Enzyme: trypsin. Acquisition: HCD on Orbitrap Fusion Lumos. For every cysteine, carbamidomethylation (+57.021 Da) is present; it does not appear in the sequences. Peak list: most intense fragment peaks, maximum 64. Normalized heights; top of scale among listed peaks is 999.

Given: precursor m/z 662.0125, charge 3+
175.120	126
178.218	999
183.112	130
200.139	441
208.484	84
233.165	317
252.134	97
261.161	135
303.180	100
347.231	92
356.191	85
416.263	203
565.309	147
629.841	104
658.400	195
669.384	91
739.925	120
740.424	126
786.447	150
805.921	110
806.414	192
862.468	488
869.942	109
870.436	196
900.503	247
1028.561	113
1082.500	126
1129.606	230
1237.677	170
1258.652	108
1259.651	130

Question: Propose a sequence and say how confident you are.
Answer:
1. NLQQELETQNQK[GG]LQR (very high)

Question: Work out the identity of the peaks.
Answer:
- 175.120: y_1
- 200.139: a_2
- 303.180: y_2
- 356.191: b_3
- 416.263: y_3
- 565.309: y_8^2
- 658.400: y_4
- 805.921: y_12-H2O^2
- 806.414: y_12-NH3^2
- 869.942: y_13-H2O^2
- 870.436: y_13-NH3^2
- 900.503: y_6
- 1028.561: y_7
- 1129.606: y_8
- 1258.652: y_9
- 1259.651: y_9 isotope

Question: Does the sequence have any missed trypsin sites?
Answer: There are none.